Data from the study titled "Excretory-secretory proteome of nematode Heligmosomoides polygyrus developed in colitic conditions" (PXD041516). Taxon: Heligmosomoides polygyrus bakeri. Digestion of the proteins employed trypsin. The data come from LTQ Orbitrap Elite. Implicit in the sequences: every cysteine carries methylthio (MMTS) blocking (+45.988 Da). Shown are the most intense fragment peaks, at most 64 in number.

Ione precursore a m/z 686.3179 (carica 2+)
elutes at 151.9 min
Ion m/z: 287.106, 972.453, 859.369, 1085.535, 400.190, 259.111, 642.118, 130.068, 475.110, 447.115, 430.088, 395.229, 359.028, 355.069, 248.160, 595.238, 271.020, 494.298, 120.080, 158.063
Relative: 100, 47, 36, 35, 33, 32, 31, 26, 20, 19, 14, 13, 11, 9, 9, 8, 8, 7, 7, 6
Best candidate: (+26.02)-MEILCTDVFTK
P(correct): 0.80
Other contenders: none close
Peak annotations: 120.080 [imm. F] | 130.068 [a1] | 158.063 [b1] | 248.160 [y2] | 259.111 [a2] | 287.106 [b2] | 395.229 [y3] | 400.190 [b3] | 494.298 [y4] | 859.369 [y7] | 972.453 [y8] | 1085.535 [y9]